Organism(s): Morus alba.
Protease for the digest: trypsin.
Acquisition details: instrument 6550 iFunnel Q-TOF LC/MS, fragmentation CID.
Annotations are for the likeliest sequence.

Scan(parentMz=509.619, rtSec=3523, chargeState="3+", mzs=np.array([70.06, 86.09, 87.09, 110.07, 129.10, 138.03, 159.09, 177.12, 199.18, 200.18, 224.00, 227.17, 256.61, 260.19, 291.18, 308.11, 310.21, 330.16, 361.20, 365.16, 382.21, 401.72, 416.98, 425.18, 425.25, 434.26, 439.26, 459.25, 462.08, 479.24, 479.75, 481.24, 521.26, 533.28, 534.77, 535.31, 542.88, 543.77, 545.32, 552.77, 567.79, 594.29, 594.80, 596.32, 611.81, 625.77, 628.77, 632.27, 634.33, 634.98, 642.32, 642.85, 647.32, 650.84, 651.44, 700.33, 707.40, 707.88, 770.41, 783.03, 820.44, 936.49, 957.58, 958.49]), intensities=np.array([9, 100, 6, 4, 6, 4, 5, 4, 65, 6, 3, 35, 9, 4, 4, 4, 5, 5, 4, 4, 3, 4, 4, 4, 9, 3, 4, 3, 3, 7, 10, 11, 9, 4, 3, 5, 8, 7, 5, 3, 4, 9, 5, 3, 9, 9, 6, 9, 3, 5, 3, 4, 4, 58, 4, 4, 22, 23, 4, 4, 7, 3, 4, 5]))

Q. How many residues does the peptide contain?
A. 14 residues long.

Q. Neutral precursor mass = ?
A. The expression (m/z − 1.00728) × 3 evaluates to 1525.835 Da.

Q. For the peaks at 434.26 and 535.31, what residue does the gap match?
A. Gap of 101.05 observed, consistent with residue mass 101.05 for threonine (T).

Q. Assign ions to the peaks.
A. y2+ = 260.19 | y4+ = 434.26 | y5+ = 535.31 | y7++ = 382.21 | y8+ = 820.44 | y10++ = 543.77 | y11++ = 594.29 | y12++ = 650.84 | b2+ = 227.17 | b6+ = 707.40 | b8++ = 439.26 | b12++ = 634.33 | y1-H2O+ = 129.10 | y8-H2O++ = 401.72 | y10-H2O++ = 534.77 | y12-NH3++ = 642.32 | a2+ = 199.18 | LDT internal = 330.16 | TEHG internal = 425.18 | ITEH internal = 481.24 | immonium L/I = 86.09 | immonium H = 110.07 | a2+ 13C = 200.18

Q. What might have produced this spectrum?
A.
* ILITEHGLDTSSLK 0.99

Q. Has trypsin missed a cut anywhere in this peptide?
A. Zero missed sites.